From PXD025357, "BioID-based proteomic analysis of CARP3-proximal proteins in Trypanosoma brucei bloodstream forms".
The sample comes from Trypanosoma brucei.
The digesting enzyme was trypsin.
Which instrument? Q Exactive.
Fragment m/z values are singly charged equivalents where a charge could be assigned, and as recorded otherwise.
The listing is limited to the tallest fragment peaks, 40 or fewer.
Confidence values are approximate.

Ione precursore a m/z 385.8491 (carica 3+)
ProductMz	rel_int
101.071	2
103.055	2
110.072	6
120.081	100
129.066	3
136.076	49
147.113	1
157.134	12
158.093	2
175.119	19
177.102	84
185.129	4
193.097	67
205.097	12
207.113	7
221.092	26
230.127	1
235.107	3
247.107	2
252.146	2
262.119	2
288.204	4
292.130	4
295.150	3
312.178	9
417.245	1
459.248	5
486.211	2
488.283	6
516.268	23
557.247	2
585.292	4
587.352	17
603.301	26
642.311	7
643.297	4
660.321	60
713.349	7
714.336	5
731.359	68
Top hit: GFGYAGSGFHR 0.99
Error: -0.2 ppm | Share of listed intensity explained: 92% | Cleavages seen: 9 of 10 | Protein: Peptidyl-prolyl cis-trans isomerase (Tb11.03.0250, Q387G2) | Position in protein: 55-65 | Precursor neutral mass: 1154.525 Da
Marked peaks: 120.081 is immonium F, 177.102 is a(2), 731.359 is y(7), 193.097 is int(GY-CO), 660.321 is y(6), 136.076 is immonium Y, 221.092 is int(GY), 603.301 is y(5), 516.268 is y(4), 175.119 is y(1), 205.097 is b(2), 312.178 is y(2), 207.113 is int(YA-CO), 642.311 is y(6)-H2O, 713.349 is y(7)-H2O, 110.072 is immonium H, 459.248 is y(3), 714.336 is y(7)-NH3, 643.297 is y(6)-NH3, 585.292 is y(5)-H2O, 292.130 is int(GYA), 295.150 is y(2)-NH3, 129.066 is int(AG), 235.107 is int(YA), 262.119 is b(3), 158.093 is y(1)-NH3, 101.071 is int(AG-CO), 230.127 is y(3)^2